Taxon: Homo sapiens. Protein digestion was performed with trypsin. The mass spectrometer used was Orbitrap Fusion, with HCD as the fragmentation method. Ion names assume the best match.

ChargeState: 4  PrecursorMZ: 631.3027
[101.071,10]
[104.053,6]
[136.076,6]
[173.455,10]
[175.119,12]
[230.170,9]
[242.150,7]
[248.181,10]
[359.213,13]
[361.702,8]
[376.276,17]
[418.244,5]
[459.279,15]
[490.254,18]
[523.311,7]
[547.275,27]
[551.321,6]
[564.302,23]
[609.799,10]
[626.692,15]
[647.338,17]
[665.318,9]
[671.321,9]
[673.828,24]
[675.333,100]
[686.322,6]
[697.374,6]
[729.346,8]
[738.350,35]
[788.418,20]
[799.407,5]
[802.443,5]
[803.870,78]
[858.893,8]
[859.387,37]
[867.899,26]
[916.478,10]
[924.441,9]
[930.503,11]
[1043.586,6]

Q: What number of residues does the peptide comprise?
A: 18 residues long.

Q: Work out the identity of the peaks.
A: 175.119 y1 +R; 459.279 y3 +QR; 609.799 y9++; 673.828 y10++ +Q; 738.350 y11++ +E; 803.870 y12++ +M; 867.899 y13++ +Q; 924.441 y14++ +L; 359.213 b1 +[TMT6plex]-E; 490.254 b2 +M; 547.275 b3 +G; 675.333 b4 +Q; 788.418 b5 +L; 916.478 b6 +Q; 686.322 y5-NH3; 799.407 y6-NH3; 665.318 y10-NH3++; 729.346 y11-H2O++; 858.893 y13-H2O++; 859.387 y13-NH3++; 647.338 a4; 242.150 QL internal; 101.071 Imm-Q; 104.053 Imm-M; 230.170 intact tag

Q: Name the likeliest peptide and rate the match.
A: [TMT6plex]-EMGQLQMEQC[Carbamidomethyl]ELLEDQRR
Estimated confidence: 0.99

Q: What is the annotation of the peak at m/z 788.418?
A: That peak, m/z 788.418, is b5: the first 5 residues (EMGQL), charge 1+.

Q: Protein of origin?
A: Coiled-coil domain-containing protein 136 (CCDC136, Q96JN2), residues 556 to 573.